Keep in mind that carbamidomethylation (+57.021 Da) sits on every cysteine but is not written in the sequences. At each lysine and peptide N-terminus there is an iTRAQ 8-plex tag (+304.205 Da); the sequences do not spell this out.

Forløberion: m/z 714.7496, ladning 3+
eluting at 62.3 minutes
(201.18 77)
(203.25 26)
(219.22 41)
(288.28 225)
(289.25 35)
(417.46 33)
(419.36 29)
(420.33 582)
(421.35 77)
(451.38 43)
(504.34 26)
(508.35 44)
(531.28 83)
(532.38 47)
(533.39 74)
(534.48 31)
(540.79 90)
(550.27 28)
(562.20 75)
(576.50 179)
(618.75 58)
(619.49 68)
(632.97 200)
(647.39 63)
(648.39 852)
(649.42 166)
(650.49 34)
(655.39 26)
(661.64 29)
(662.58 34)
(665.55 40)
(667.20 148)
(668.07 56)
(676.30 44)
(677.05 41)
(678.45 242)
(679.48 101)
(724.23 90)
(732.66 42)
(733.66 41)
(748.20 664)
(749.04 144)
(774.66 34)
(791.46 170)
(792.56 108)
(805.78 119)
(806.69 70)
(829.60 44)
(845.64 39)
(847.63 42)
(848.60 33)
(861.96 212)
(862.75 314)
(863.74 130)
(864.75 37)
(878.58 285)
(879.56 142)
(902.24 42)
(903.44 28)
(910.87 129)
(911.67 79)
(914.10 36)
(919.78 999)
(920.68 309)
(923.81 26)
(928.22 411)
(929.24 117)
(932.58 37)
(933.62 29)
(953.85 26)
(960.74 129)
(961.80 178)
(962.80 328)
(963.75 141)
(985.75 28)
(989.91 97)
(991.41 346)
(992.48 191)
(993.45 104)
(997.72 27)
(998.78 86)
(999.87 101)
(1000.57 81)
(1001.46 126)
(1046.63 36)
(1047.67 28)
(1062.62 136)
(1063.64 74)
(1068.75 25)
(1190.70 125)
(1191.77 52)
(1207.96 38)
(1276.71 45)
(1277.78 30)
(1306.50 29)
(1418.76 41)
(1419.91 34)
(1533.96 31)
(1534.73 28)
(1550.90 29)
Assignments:
288.28,y2
420.33,b1
421.35,b1 M+1
531.28,y4
533.39,b2
534.48,b2 M+1
540.79,b4^2
576.50,b5^2
632.97,b6^2
648.39,b3
649.42,b3 M+1
678.45,y5
679.48,y5 M+1
724.23,b8-H2O^2
748.20,y10^2
791.46,y6
792.56,y6 M+1
805.78,y11^2
861.96,y12^2
878.58,y7
879.56,y7 M+1
928.22,b11^2
991.41,y8
992.48,y8 M+1
1062.62,y9
Rank 1: DIDKALSIFNELR
Posterior probability: 0.99
Mods: only the fixed ones
Chemical formula: C82[13C]14H160N24[15N]2O28
Intensity explained: 49%
Cleavages seen: 10 of 12
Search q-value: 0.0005
Protein match: Cell division cycle 23 (Cdc23, A0A8I6AB31)
Measured neutral mass: 2141.227 Da

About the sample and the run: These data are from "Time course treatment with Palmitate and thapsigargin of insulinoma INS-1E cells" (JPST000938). Sample species: Rattus rattus. Sample conditions: material: INS-1E insulinoma cells; strain: INS-1E. Peptides were generated by digestion with trypsin. The measurements used LTQ Orbitrap Velos as the mass spectrometer and CID for fragmentation. Fragments were measured at unit resolution, so match them within 0.5 m/z.